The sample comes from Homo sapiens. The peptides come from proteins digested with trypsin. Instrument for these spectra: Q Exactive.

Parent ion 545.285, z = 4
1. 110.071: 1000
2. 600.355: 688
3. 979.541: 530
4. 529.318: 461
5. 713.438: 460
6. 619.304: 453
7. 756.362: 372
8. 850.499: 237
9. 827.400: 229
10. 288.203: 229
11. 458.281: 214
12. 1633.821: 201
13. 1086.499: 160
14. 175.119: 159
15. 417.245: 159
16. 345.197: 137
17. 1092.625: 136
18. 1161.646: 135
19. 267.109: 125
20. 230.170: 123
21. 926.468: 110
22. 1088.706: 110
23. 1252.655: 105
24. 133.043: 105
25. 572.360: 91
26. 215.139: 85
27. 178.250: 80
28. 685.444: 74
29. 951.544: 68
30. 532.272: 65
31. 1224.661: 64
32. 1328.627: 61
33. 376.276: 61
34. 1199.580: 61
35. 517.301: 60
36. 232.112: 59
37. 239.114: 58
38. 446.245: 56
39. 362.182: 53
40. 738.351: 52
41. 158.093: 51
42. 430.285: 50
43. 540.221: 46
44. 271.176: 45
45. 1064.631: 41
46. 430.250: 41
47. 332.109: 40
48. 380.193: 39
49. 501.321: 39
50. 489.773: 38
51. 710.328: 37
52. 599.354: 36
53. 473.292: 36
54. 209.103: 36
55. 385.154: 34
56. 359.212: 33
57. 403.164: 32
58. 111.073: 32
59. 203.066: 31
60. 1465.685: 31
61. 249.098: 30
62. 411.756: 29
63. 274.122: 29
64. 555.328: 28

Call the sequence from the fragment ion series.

Precursor m/z 545.285, charge 4+, neutral mass 2177.111 Da.

Reading from the C-terminal end, the y series starts at water plus a proton (19.018):
y1 175.119: +156.101 = R
y2 288.203: +113.084 = L/I
y3 417.245: +129.042 = E
y4 532.272: +115.027 = D
y5 619.304: +87.032 = S
y6 756.362: +137.058 = H
y7 827.400: +71.038 = A
y8 926.468: +99.068 = V
y9 1086.499: +160.031 = C(+57.02)
y10 1199.580: +113.081 = L/I
y11 1328.627: +129.047 = E
y12 1465.685: +137.058 = H
Remainder from the last y ion to MH+: 712.43 = a gap (residues unknown)

b series (read from the N-terminus; start 1.007, a proton):
b1 345.197: +344.190 = D with the terminal +229.16
b2 458.281: +113.084 = L/I
b3 529.318: +71.037 = A
b4 600.355: +71.037 = A
b5 713.438: +113.083 = L/I
b6 850.499: +137.061 = H
b7 979.541: +129.042 = E
b8 1092.625: +113.084 = L/I
b9 1252.655: +160.030 = C(+57.02)

(tmt)-DLAALHEIC(cam)VAHSDELR, calculated mass 2177.110 Da, is the peptide that was matched. The masses do not tell L from I, so that choice is not read from the ladders.

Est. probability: 99%
What each peak is: [(110.07, "H immonium"), (111.07, "H immonium isotope"), (133.04, "C(cam) immonium"), (158.09, "y_1-17"), (175.12, "y_1"), (203.07, "internal SD"), (209.10, "internal AH"), (230.17, "tag ion"), (239.11, "internal HE-28"), (249.10, "internal HE-18"), (267.11, "internal HE"), (271.18, "y_2-17"), (274.12, "internal IC(cam)"), (288.20, "y_2"), (332.11, "internal SDE"), (345.20, "b_1"), (362.18, "internal LHE-18"), (380.19, "internal LHE"), (385.15, "internal EIC(cam)-18"), (403.16, "internal EIC(cam)"), (417.25, "y_3"), (430.29, "a_2"), (458.28, "b_2"), (501.32, "a_3"), (529.32, "b_3"), (532.27, "y_4"), (540.22, "internal HEIC(cam)"), (572.36, "a_4"), (600.36, "b_4"), (619.30, "y_5"), (685.44, "a_5"), (713.44, "b_5"), (738.35, "y_6-18"), (756.36, "y_6"), (827.40, "y_7"), (850.50, "b_6"), (926.47, "y_8"), (951.54, "a_7"), (979.54, "b_7"), (1064.63, "a_8"), (1086.50, "y_9"), (1092.63, "b_8"), (1199.58, "y_10"), (1224.66, "a_9"), (1252.66, "b_9"), (1328.63, "y_11"), (1465.69, "y_12")]